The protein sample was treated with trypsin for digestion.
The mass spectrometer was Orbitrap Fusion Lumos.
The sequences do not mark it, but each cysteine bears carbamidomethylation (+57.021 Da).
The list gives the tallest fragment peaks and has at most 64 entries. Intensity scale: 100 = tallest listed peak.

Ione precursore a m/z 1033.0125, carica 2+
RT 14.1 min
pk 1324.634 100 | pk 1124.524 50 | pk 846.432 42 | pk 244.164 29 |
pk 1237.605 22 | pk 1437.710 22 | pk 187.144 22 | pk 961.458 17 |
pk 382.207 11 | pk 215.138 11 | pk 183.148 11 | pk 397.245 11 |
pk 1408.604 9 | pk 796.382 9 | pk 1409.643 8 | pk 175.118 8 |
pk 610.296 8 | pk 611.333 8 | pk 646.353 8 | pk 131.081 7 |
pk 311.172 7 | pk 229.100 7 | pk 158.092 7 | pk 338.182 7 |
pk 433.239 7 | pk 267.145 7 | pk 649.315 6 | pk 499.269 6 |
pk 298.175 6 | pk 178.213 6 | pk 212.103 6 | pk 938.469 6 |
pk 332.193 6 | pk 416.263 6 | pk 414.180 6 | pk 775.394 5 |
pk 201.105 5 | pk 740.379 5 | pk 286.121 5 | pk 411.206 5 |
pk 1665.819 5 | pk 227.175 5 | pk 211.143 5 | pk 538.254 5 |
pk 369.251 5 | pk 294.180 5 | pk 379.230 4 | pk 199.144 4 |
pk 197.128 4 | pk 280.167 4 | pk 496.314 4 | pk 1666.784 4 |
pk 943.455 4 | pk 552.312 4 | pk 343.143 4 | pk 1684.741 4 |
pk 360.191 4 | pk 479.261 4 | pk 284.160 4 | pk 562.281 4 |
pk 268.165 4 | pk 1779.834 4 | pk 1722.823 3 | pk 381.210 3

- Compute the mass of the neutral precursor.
  2064.010 Da, i.e. (m/z − 1.00728) × 2.

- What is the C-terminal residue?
  Arginine, R.

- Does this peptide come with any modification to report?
  None to report.

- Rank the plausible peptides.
  TLAGGPMISIYDAETEQLR (confidence 99%)

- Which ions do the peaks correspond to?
    158.09 y1-17
  175.12 y1
  187.14 a2
  197.13 b2-18
  201.11 int PM-28
  212.10 int GGP
  215.14 b2
  229.10 int PM
  268.17 b3-18
  286.12 int GPM
  343.14 int GGPM
  382.21 b5-18
  416.26 y3
  479.26 b6-18
  610.30 b7-18
  646.35 y5
  775.39 y6
  846.43 y7
  943.46 y8-18
  961.46 y8
  1124.52 y9
  1237.61 y10
  1324.63 y11
  1437.71 y12
  1665.82 y14
  1722.82 y15
  1779.83 y16

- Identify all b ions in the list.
  b2.

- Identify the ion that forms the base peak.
  m/z 1324.634, ion y11, the last 11 residues (SIYDAETEQLR), charge 1+.